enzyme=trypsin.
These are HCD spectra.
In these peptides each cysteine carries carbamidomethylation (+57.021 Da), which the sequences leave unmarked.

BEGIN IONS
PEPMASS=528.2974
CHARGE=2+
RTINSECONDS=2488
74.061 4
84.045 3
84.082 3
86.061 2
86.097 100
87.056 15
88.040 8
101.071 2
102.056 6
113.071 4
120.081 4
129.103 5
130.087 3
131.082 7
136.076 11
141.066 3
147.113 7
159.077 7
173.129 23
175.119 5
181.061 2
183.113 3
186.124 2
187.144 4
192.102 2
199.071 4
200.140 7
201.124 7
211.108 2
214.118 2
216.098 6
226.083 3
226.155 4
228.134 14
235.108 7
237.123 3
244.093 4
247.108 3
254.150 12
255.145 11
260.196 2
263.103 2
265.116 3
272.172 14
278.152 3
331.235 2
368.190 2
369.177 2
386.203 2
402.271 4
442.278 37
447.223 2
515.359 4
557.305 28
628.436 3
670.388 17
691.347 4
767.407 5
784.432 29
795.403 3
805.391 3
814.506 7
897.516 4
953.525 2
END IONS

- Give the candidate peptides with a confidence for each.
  {"GTINLDGLPR": "99%"}

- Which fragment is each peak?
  [(86.097, "immonium L/I"), (442.278, "y4"), (557.305, "y5"), (670.388, "y6"), (87.056, "immonium N"), (228.134, "internal-IN"), (272.172, "y2"), (254.150, "b3-H2O"), (255.145, "y2-NH3"), (88.040, "immonium D"), (159.077, "b2"), (131.082, "a2"), (200.140, "internal-IN-CO"), (175.119, "y1"), (74.061, "immonium T"), (897.516, "y8"), (141.066, "b2-H2O"), (369.177, "b4-NH3"), (368.190, "b4-H2O"), (386.203, "b4")]

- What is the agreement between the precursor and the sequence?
  Expected m/z 528.2958; deviation +3.0 ppm.

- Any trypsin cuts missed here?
  Zero missed sites.

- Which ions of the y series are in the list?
  y1, y2, y4, y5, y6 and y8.

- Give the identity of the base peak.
  The peak at m/z 86.097 is immonium L/I: the immonium ion of leucine or isoleucine.